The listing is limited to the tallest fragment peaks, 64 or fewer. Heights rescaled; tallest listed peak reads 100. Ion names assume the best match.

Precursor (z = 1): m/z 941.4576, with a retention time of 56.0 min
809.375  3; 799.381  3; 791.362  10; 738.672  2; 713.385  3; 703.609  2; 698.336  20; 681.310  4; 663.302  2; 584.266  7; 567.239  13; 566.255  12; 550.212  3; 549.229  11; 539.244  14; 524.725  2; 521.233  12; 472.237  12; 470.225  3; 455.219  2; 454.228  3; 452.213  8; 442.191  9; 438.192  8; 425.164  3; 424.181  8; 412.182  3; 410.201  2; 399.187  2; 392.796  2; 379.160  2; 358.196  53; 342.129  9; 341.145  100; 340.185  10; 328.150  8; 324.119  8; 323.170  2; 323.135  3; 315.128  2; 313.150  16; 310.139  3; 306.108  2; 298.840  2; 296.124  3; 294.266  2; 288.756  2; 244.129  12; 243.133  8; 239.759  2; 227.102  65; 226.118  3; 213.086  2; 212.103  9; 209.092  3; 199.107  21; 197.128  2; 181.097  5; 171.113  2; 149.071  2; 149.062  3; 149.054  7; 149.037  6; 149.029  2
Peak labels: y3 = 358.196, y4 = 472.237, y6 = 698.336, y7 = 799.381, b3 = 244.129, b5 = 470.225, b6 = 584.266, y2-H2O = 243.133, y3-H2O = 340.185, y4-H2O = 454.228, b4-H2O = 323.170, b5-H2O = 452.213, b6-H2O = 566.255, b6-NH3 = 567.239, b7-H2O = 663.302, internal TPE-H2O = 310.139, internal PEN-H2O = 323.135, internal TPE = 328.150, internal PEN = 341.145, internal ATPE = 399.187, internal TPEN = 442.191
Interpretation: AATPENPEI [confident]
PTMs: none | Elemental formula: C40H64N10O16 | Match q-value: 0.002 | Protein's organism: Homo sapiens | Neutral mass: 940.450 Da | Order taken from the database: P4-E5, P7-I9

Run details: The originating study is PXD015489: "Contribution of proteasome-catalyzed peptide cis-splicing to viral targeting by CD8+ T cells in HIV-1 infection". Sample origin: Homo sapiens. Measurement was carried out with no protease digestion. The instrument in this experiment was Orbitrap Fusion Lumos.